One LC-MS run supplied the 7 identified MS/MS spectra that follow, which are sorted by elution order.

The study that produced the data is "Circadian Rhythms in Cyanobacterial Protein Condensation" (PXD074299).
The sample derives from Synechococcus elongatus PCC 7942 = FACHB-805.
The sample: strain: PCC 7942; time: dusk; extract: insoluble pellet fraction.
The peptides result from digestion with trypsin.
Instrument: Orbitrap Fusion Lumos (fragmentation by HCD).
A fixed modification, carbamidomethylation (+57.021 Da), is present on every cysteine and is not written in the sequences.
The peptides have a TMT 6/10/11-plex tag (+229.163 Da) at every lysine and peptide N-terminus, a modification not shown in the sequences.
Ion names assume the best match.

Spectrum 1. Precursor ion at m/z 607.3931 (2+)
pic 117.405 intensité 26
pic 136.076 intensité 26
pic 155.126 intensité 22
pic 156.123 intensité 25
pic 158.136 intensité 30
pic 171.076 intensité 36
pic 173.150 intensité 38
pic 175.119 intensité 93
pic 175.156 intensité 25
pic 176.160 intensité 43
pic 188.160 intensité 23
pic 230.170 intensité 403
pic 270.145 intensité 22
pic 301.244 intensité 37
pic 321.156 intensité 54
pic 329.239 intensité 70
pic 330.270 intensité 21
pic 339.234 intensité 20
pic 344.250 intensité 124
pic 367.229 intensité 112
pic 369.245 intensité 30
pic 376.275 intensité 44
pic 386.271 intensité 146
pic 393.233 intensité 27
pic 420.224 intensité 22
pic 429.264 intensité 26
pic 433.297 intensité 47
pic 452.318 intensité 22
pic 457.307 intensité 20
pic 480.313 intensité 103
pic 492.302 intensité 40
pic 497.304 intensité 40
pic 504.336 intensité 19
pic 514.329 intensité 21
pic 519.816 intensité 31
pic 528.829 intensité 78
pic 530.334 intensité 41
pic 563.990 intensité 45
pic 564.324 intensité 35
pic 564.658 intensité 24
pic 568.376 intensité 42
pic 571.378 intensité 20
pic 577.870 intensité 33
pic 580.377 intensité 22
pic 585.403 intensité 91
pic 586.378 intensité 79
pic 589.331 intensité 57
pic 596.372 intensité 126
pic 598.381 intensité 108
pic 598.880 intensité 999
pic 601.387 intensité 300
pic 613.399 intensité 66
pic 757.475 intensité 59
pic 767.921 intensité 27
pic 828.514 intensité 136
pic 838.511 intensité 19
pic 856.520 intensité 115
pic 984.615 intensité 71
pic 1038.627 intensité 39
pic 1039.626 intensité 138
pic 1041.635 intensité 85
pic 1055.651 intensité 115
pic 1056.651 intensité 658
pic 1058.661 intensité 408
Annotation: y1+ = 376.275; y2+ = 433.297; y3+ = 504.336; y4+ = 601.387; y6+ = 757.475; y7+ = 828.514; b1+ = 386.271; b2+ = 457.307; b3+ = 514.329; b4+ = 613.399; b7+ = 838.511; b3-NH3+ = 497.304; b4-NH3+ = 596.372; a4+ = 585.403; precursor-NH3++ = 598.880; tag ion = 230.170
Possible identities:
#1 RAGVPAGK, near certain

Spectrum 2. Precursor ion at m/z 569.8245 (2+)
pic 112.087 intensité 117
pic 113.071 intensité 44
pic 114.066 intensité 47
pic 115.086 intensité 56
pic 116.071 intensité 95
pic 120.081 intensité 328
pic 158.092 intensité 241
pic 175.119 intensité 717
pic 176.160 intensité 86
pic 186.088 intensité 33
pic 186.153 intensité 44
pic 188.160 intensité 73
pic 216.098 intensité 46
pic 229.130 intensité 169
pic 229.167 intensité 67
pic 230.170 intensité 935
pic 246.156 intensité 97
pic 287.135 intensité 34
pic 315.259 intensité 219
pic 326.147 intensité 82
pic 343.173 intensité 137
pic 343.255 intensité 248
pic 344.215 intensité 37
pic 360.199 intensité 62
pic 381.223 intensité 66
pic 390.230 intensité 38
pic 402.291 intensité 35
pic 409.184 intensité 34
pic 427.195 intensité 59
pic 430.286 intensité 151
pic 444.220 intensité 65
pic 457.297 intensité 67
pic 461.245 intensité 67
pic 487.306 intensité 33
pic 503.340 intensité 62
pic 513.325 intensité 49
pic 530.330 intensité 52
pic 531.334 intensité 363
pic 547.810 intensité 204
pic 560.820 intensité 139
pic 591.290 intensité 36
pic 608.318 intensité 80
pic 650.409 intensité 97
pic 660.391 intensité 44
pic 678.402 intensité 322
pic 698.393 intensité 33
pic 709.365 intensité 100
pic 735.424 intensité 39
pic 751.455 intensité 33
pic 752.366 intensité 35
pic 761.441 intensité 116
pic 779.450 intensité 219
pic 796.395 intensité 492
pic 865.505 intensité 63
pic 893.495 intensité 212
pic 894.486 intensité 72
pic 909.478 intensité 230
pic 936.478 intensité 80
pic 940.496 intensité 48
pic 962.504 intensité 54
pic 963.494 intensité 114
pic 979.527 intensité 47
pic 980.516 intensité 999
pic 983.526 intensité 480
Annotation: y1+ = 175.119; y2+ = 246.156; y3+ = 360.199; y4+ = 461.245; y5+ = 608.318; y6+ = 709.365; y7+ = 796.395; b1+ = 343.255; b2+ = 430.286; b3+ = 531.334; b4+ = 678.402; b5+ = 779.450; b6+ = 893.495; y1-NH3+ = 158.092; y2-NH3+ = 229.130; y3-NH3+ = 343.173; y4-NH3+ = 444.220; y5-NH3+ = 591.290; b3-H2O+ = 513.325; b4-H2O+ = 660.391; b5-H2O+ = 761.441; a1+ = 315.259; a2+ = 402.291; a3+ = 503.340; a4+ = 650.409; a5+ = 751.455; a6+ = 865.505; precursor-H2O++ = 560.820; int. NA = 186.088; int. TN = 216.098; int. TNA = 287.135; imm R-NH3 = 112.087; imm F = 120.081; tag ion = 230.170; b6+ isotope = 894.486
Possible identities:
#1 LSTFTNAR, near certain

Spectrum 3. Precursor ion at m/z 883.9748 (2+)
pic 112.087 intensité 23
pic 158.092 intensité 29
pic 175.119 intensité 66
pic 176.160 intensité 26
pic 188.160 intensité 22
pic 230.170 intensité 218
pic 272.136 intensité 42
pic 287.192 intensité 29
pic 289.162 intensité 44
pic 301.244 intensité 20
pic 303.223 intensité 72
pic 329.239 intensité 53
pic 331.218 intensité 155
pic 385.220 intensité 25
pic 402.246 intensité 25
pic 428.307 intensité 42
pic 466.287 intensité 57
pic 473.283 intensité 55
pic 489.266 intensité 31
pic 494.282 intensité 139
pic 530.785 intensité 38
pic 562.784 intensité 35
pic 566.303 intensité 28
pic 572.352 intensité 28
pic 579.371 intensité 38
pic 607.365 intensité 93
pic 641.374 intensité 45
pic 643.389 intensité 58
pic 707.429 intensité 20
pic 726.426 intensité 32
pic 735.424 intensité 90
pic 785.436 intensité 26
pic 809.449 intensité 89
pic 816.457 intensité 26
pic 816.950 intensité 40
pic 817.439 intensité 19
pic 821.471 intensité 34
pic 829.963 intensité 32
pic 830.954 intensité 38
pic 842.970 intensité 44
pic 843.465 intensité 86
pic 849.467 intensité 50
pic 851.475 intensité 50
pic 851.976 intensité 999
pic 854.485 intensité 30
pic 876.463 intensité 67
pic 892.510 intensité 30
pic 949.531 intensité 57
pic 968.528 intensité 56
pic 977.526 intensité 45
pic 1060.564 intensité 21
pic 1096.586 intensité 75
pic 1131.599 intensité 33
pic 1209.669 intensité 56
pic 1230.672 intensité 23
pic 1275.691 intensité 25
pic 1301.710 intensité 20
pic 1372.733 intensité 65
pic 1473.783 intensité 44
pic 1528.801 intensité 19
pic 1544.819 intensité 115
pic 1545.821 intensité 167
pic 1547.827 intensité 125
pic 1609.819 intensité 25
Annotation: y1+ = 175.119; y3+ = 289.162; y4+ = 402.246; y5+ = 473.283; y6+ = 572.352; y7+ = 643.389; b1+ = 331.218; b2+ = 494.282; b3+ = 607.365; b4+ = 735.424; b5+ = 849.467; b6+ = 977.526; y1-NH3+ = 158.092; y3-NH3+ = 272.136; y4-NH3+ = 385.220; y8-CH4SO+ = 726.426; y9-CH4SO+ = 854.485; y10-CH4SO+ = 968.528; y11-CH4SO+ = 1096.586; y12-CH4SO+ = 1209.669; y13-CH4SO+ = 1372.733; b7-CH4SO+ = 1060.564; b8-CH4SO+ = 1131.599; b9-CH4SO+ = 1230.672; b10-CH4SO+ = 1301.710; a1+ = 303.223; a2+ = 466.287; a3+ = 579.371; a4+ = 707.429; a5+ = 821.471; a6+ = 949.531; precursor-CH4SO++ = 851.976; imm R-NH3 = 112.087; tag ion = 230.170
Possible identities:
#1 TYLQNQM(ox)AVALGGR, near certain

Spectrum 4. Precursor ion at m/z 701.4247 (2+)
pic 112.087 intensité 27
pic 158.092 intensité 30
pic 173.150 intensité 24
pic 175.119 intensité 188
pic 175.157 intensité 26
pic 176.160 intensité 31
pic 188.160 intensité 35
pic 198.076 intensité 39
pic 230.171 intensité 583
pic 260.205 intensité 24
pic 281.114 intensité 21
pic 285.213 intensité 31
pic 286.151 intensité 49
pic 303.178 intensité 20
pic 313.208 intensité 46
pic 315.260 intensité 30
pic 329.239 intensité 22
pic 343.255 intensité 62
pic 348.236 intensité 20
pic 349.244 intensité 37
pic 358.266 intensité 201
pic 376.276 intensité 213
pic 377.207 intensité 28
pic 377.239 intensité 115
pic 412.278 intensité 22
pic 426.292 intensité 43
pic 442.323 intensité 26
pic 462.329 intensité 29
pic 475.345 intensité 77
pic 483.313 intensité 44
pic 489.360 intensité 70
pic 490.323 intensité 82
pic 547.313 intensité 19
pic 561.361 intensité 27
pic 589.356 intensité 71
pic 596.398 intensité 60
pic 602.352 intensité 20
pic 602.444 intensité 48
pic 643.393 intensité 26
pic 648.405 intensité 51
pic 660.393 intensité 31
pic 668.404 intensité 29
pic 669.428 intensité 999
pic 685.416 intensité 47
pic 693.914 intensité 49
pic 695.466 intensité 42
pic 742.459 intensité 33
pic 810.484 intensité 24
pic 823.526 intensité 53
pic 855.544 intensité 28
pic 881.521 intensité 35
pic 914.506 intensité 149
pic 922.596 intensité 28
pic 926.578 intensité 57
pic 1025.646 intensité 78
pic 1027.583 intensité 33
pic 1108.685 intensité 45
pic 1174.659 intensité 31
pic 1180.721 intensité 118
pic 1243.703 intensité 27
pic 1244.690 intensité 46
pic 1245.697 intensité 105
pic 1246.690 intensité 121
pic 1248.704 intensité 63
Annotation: y1+ = 175.119; y2+ = 303.178; y5+ = 643.393; y6+ = 742.459; y7+ = 855.544; y8+ = 926.578; y9+ = 1025.646; b1+ = 377.207; b3+ = 547.313; b4+ = 660.393; y1-NH3+ = 158.092; y2-NH3+ = 286.151; b2-CH4SO+ = 412.278; b3-CH4SO+ = 483.313; b4-CH4SO+ = 596.398; b5-CH4SO+ = 695.466; b6-CH4SO+ = 823.526; b7-CH4SO+ = 922.596; precursor-CH4SO++ = 669.428; imm R-NH3 = 112.087; tag ion = 230.171
Possible identities:
#1 M(ox)VAIVQVLQR, very likely

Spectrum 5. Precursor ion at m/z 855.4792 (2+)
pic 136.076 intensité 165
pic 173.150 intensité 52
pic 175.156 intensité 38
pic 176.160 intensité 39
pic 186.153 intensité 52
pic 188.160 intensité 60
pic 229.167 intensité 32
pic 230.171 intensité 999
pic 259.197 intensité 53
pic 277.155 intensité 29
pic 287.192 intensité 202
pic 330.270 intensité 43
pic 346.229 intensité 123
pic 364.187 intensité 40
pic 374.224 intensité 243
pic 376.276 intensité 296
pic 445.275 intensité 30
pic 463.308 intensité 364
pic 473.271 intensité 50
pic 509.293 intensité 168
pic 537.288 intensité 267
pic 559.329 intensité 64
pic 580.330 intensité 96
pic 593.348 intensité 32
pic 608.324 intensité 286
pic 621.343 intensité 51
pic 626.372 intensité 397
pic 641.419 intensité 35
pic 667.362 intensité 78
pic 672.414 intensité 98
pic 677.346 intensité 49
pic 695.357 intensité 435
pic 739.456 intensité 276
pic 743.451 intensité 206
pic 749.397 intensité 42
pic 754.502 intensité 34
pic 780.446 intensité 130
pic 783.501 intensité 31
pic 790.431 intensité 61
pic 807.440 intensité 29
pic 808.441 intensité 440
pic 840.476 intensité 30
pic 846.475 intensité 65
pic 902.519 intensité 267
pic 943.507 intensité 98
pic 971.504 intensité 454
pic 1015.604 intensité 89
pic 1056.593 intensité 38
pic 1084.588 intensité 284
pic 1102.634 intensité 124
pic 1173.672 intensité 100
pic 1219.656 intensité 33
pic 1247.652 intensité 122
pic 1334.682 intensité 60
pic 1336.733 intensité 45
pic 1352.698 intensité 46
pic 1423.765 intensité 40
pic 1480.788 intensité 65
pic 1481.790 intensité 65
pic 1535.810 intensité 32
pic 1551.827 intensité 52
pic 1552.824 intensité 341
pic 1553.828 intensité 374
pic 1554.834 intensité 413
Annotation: y1+ = 376.276; y2+ = 463.308; y3+ = 626.372; y4+ = 739.456; y5+ = 902.519; y6+ = 1015.604; y7+ = 1102.634; y8+ = 1173.672; y9+ = 1336.733; y10+ = 1423.765; b1+ = 287.192; b2+ = 374.224; b3+ = 537.288; b4+ = 608.324; b5+ = 695.357; b6+ = 808.441; b7+ = 971.504; b8+ = 1084.588; b9+ = 1247.652; b10+ = 1334.682; b5-H2O+ = 677.346; b6-H2O+ = 790.431; a1+ = 259.197; a2+ = 346.229; a3+ = 509.293; a4+ = 580.330; a5+ = 667.362; a6+ = 780.446; a7+ = 943.507; a8+ = 1056.593; a9+ = 1219.656; precursor-H2O++ = 846.475; int. LY = 277.155; int. SLY = 364.187; imm Y = 136.076; tag ion = 230.171
Possible identities:
#1 GSYASLYLYSK, near certain

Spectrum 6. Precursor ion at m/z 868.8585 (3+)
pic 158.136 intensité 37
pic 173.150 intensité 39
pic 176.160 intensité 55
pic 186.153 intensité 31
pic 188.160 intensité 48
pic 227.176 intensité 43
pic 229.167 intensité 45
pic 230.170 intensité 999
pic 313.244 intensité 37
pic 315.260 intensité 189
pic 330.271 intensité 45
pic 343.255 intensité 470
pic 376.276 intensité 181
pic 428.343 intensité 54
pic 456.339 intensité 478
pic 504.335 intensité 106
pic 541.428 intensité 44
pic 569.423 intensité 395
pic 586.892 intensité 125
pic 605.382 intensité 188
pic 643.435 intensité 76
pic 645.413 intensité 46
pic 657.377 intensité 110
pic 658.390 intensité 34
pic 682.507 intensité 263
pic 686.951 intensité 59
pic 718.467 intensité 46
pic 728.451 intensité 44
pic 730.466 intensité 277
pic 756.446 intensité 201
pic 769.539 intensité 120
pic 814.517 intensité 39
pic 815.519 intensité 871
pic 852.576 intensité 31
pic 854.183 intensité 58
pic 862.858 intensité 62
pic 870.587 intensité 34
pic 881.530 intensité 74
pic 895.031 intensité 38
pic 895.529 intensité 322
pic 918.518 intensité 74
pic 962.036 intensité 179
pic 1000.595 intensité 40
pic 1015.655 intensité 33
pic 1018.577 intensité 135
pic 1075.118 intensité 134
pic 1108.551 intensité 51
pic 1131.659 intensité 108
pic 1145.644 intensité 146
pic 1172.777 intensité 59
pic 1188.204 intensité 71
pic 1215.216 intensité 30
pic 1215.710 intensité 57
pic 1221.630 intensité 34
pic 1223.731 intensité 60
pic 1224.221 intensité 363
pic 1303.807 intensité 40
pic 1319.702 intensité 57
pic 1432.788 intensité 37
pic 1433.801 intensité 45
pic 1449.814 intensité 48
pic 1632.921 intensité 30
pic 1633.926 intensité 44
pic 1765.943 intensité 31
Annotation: y1+ = 376.276; y2+ = 504.335; y3+ = 605.382; y4+ = 718.467; y5+ = 815.519; y6+ = 1172.777; y6++ = 586.892; y7++ = 643.435; y8++ = 686.951; y9++ = 730.466; y12++ = 918.518; y13++ = 962.036; y14++ = 1018.577; y15++ = 1075.118; y16++ = 1131.659; b1+ = 343.255; b2+ = 456.339; b3+ = 569.423; b4+ = 682.507; b5+ = 769.539; b6+ = 870.587; b8+ = 1145.644; b10+ = 1319.702; b11+ = 1432.788; b12++ = 895.529; b14++ = 1000.595; b6-H2O+ = 852.576; a1+ = 315.260; a2+ = 428.343; a3+ = 541.428; precursor-H2O+++ = 862.858; int. LL = 227.176; int. SSLK = 645.413; tag ion = 230.170; b11+ isotope = 1433.801
Possible identities:
#1 LLLLSTCDSSLKPLTQK, near certain

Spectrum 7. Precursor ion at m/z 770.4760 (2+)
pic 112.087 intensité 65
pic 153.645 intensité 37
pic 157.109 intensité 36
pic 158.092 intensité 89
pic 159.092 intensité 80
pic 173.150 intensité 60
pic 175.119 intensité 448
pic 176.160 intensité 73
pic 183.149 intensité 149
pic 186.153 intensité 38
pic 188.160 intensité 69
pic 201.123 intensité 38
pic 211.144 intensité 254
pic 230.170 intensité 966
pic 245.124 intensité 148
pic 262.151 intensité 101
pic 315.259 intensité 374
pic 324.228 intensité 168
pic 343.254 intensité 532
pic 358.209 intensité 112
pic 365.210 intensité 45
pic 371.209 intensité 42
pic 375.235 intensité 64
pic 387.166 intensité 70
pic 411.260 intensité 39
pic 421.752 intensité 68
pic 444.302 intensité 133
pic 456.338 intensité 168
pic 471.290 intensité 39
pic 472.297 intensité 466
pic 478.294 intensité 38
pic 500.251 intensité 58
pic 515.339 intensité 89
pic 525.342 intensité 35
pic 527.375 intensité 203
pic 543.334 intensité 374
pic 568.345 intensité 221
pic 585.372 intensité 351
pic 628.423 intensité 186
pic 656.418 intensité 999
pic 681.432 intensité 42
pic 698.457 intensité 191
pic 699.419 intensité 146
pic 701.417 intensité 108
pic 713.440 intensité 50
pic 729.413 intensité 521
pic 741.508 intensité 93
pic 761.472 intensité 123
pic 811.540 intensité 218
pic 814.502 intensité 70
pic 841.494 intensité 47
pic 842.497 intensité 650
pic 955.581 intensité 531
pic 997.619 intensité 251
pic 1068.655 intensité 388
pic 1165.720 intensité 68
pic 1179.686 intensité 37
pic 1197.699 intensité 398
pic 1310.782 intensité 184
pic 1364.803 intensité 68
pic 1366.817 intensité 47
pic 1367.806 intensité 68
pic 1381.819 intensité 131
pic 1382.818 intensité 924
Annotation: y1+ = 175.119; y2+ = 262.151; y3+ = 375.235; y5+ = 585.372; y6+ = 698.457; y7+ = 811.540; y8+ = 997.619; y9+ = 1068.655; y10+ = 1197.699; b1+ = 343.254; b2+ = 472.297; b3+ = 543.334; b4+ = 729.413; b5+ = 842.497; b6+ = 955.581; b8+ = 1165.720; y1-H2O+ = 157.109; y1-NH3+ = 158.092; y2-NH3+ = 245.124; y3-NH3+ = 358.209; y4-NH3+ = 471.290; y5-NH3+ = 568.345; y6-NH3+ = 681.432; y10-H2O+ = 1179.686; a1+ = 315.259; a2+ = 444.302; a3+ = 515.339; a4+ = 701.417; a5+ = 814.502; precursor-H2O++ = 761.472; int. LP-CO = 183.149; int. LS = 201.123; int. LP = 211.144; int. LLP = 324.228; int. AWL = 371.209; int. EAW = 387.166; int. PLLS = 411.260; int. EAWL = 500.251; imm R-NH3 = 112.087; imm W = 159.092; tag ion = 230.170
Possible identities:
#1 LEAWLLPLLSR, near certain